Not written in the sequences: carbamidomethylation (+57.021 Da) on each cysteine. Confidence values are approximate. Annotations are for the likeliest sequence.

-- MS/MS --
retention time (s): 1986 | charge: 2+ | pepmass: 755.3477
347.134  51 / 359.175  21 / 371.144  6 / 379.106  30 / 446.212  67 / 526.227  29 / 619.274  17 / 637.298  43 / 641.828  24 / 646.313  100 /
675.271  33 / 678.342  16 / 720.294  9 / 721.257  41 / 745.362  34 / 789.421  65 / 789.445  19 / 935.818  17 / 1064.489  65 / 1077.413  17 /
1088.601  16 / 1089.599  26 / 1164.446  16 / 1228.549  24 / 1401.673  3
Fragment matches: y7+ at 789.421, y9+ +CD at 1064.489, y11++ +QV at 646.313, b3+ +SMQ at 347.134, b4+ +V at 446.212, b6+ +CD at 721.257, y11-H2O++ at 637.298, internal-MQV at 359.175
Candidate sequences:
  SMQVCDGPEFLAR (prob. 0.90)
Monoisotopic mass: 1508.6752 Da
Explained intensity: 58%
Neutral mass: 1508.681 Da
Stretches of unproven order: S1-M2, C5-D6, G7-R13

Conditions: The sample was taken from Chlamydomonas reinhardtii. Recorded for this sample: material: purified mitochondria; extract: immunoprecipitation eluate. Enzyme: trypsin. Instrument of acquisition: Q Exactive.